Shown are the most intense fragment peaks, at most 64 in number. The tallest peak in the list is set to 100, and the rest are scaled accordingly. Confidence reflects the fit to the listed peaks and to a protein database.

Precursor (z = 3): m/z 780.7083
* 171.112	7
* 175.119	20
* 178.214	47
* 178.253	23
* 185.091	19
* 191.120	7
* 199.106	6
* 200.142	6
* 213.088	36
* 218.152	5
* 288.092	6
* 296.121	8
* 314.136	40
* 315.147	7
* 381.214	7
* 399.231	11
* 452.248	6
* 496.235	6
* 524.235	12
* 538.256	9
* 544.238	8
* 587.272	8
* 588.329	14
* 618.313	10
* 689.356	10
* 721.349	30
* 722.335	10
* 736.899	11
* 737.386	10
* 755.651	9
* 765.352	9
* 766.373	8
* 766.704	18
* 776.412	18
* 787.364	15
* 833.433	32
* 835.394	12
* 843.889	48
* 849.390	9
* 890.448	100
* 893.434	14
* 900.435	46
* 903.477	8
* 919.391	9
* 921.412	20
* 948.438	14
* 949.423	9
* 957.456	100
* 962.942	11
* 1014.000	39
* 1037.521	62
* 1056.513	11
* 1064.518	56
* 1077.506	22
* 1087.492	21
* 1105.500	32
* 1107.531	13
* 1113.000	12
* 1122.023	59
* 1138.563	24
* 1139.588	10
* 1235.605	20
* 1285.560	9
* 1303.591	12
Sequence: none found
Precursor neutral mass: 2339.103 Da

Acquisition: Biological source: Pyropia haitanensis. The study asks how the intertidal red alga Neoporphyra haitanensis responds at the protein level to desiccation and rehydration cycling. Thalli were air-dried to set relative water contents and then rehydrated. These runs compare fully hydrated thalli with thalli dried to 5% relative water content, using label-free proteomics. Sample conditions: material: thalli; treatment: desiccation to 5% relative water content. Proteins were subjected to digestion with trypsin. These are HCD spectra acquired on Orbitrap Fusion Lumos.